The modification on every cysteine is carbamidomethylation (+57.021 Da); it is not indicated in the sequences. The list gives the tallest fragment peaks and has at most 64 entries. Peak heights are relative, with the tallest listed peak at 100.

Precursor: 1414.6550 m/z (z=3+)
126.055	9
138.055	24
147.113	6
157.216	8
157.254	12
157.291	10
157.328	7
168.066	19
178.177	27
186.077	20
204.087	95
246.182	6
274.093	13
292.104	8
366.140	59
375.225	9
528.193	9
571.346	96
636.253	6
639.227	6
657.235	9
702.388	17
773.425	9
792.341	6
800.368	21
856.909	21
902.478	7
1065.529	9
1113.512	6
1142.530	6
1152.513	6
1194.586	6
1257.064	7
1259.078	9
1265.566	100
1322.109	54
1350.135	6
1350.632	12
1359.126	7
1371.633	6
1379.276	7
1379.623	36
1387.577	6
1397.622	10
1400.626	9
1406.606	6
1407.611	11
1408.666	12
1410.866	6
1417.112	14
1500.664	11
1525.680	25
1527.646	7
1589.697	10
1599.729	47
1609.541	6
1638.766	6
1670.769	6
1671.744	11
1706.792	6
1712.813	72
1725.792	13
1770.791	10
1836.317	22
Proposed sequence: AAGTECLQASHCTLVLPEGTEGSFSIDSEEYEAMPVEVK
Posterior probability: 99%
Mods: only the fixed ones | Formula: C180H281N45O67S3 | Monoisotopic mass: 4240.9127 Da | Precursor mass error: +7.2 ppm | Intensity explained: 52%
Assigned peaks: y1 = 147.113 | y2 = 246.182 | y3 = 375.225 | y5 = 571.346 | y6 = 702.388 | y7 = 773.425 | b15 2+ = 800.368 | b16 2+ = 856.909 | y9 = 1065.529 | b21 2+ = 1113.512 | y21 2+ = 1152.513 | b24 2+ = 1259.078 | y23 2+ = 1265.566 | y24 2+ = 1322.109 | b26-H2O 2+ = 1350.135 | b26-NH3 2+ = 1350.632 | b26 2+ = 1359.126 | y25 2+ = 1371.633 | b13 = 1387.577 | b14 = 1500.664 | y13 = 1525.680 | b15 = 1599.729 | y14 = 1638.766 | y30 2+ = 1670.769 | b16 = 1712.813 | y15 = 1725.792 | b33 2+ = 1770.791

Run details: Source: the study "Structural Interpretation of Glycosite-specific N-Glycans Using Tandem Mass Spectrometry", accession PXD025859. Recorded for this sample: organism: Mus musculus; material: brain; treatment: untreated; extract: MAX glycopeptide enrichment. Peptides were generated by digestion with trypsin. Spectra were recorded on Orbitrap Fusion Lumos using HCD fragmentation.